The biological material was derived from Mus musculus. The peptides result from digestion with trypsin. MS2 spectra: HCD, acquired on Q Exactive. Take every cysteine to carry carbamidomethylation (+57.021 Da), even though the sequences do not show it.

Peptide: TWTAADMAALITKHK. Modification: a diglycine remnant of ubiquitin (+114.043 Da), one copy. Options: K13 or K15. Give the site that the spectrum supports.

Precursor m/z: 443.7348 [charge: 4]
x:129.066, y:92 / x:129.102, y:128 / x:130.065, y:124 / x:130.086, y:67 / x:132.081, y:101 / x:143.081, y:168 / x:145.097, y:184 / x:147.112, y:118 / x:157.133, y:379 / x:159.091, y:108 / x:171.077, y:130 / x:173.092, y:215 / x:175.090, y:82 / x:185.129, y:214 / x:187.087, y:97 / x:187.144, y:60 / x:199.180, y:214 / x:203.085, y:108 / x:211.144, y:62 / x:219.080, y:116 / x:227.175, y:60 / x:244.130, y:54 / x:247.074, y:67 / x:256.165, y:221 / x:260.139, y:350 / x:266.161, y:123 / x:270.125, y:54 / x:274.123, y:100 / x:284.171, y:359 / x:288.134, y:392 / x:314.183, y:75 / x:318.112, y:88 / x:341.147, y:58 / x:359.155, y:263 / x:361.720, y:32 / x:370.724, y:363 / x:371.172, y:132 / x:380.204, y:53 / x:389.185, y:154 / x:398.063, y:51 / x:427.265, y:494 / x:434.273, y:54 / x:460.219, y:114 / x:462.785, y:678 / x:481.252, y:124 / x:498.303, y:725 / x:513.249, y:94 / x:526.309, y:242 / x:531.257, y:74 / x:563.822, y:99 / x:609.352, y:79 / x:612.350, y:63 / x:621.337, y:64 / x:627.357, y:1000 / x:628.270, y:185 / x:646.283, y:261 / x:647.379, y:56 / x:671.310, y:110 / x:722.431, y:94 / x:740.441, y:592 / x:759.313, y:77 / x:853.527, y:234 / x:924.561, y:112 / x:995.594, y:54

With the modification at K13, the peptide reads TWTAADMAALITK(+114.04)HK. Compatible with y1 at 147.112 and y2 at 284.171: K13. Not compatible: K15.

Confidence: firm
Identified fragments: y1-H2O (129.10); y1-NH3 (130.09); int. AA (143.08); int. TA-CO (145.10); y1 (147.11); int. AL-CO (157.13); imm(W) (159.09); int. TA (173.09); int. MA-CO (175.09); int. AL (185.13); int. LI-CO (199.18); int. MA (203.09); int. DM-CO (219.08); int. LI (227.18); int. TAA (244.13); int. DM (247.07); int. AAL (256.17); a2 (260.14); y2-H2O (266.16); b2-H2O (270.13); int. MAA (274.12); y2 (284.17); b2 (288.13); y4++ (314.18); int. ADM (318.11); int. TAAD (359.16); y5-H2O++ (361.72); y5++ (370.72); b3-H2O (371.17); int. K(+114.04)H (380.20); b3 (389.19); y6++ (427.27); b4 (460.22); y7++ (462.79); int. TK(+114.04)H (481.25); y8++ (498.30); b5-H2O (513.25); y3 (526.31); b5 (531.26); y9++ (563.82); y4-H2O (609.35); y10++ (621.34); y4 (627.36); b6-H2O (628.27); b6 (646.28); y5-H2O (722.43); y5 (740.44); b7-H2O (759.31); y6 (853.53); y7 (924.56); y8 (995.59)